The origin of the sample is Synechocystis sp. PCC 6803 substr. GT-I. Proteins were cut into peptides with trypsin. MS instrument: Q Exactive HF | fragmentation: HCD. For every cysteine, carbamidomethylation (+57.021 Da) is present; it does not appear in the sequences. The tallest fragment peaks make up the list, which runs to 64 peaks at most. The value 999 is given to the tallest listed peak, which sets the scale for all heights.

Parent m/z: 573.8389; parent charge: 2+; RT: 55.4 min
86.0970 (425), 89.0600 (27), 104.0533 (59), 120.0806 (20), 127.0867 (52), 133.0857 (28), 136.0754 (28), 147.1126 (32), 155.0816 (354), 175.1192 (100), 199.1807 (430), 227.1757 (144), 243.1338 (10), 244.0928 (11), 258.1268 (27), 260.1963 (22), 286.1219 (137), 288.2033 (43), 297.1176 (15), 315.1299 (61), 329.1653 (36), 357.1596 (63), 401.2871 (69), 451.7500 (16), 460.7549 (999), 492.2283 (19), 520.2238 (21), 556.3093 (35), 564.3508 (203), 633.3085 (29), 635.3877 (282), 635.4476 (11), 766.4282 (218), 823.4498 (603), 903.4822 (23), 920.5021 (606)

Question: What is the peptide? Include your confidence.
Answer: LLPGMAYLIR
Estimated probability: 99%

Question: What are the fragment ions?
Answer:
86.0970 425 imm(L/I)
89.0600 27 n/a
104.0533 59 imm(M)
120.0806 20 n/a
127.0867 52 int(PG-CO)
133.0857 28 n/a
136.0754 28 imm(Y)
147.1126 32 n/a
155.0816 354 int(PG)
175.1192 100 y1
199.1807 430 a2
227.1757 144 b2
243.1338 10 n/a
244.0928 11 n/a
258.1268 27 n/a
260.1963 22 n/a
286.1219 137 int(PGM)
288.2033 43 y2
297.1176 15 n/a
315.1299 61 n/a
329.1653 36 n/a
357.1596 63 int(PGMA)
401.2871 69 y3
451.7500 16 n/a
460.7549 999 y8++
492.2283 19 n/a
520.2238 21 int(PGMAY)
556.3093 35 n/a
564.3508 203 y4
633.3085 29 int(PGMAYL)
635.3877 282 y5
635.4476 11 n/a
766.4282 218 y6
823.4498 603 y7
903.4822 23 y8-NH3
920.5021 606 y8

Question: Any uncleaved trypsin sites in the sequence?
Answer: There are none.